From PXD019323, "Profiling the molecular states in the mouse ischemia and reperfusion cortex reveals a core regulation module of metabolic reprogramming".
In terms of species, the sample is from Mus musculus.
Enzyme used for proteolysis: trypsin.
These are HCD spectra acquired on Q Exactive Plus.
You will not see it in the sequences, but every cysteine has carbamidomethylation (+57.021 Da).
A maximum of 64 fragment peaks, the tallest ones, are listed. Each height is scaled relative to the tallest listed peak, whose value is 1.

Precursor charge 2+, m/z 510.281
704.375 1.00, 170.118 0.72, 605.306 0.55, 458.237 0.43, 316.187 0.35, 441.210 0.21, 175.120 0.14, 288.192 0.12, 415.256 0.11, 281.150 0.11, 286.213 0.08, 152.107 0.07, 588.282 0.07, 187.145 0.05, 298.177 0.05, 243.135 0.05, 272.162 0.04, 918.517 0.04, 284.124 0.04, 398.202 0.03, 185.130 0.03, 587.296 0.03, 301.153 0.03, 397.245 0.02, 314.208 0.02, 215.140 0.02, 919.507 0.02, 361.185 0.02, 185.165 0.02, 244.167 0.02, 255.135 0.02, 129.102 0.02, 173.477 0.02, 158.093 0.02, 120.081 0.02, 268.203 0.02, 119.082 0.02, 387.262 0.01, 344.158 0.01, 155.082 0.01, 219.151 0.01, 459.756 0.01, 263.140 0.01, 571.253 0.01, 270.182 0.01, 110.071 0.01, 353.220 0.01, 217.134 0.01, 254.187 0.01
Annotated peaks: {"y1 +R": 175.120, "y3 +GE": 361.185, "y4 +P": 458.237, "y5 +F": 605.306, "y6 +V": 704.375, "y7²⁺ +K(+86.04)": 459.756, "b2 +TK(+86.04)": 316.187, "b3 +V": 415.256, "y1-NH3": 158.093, "y3-NH3": 344.158, "y4-NH3": 441.210, "y5-H2O": 587.296, "y5-NH3": 588.282, "b2-H2O": 298.177, "b3-H2O": 397.245, "a2": 288.192, "a3": 387.262, "internal PG": 155.082, "internal PGE": 284.124, "internal K(+86.04)V-CO": 286.213, "internal K(+86.04)V": 314.208, "imm(F)": 120.081}
Candidate: TK(+86.04)VFPGER - 90%
Mods: hydroxyisobutyrylation on K2; Elemental formula: C46H74N12O14; Cleavages seen: 6 of 7; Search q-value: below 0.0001; Protein: Synaptic vesicle glycoprotein 2A (Sv2a, Q9JIS5); Organism: Mus musculus; Precursor neutral mass: 1018.547 Da; Order not fixed by the main ion series: G6-E7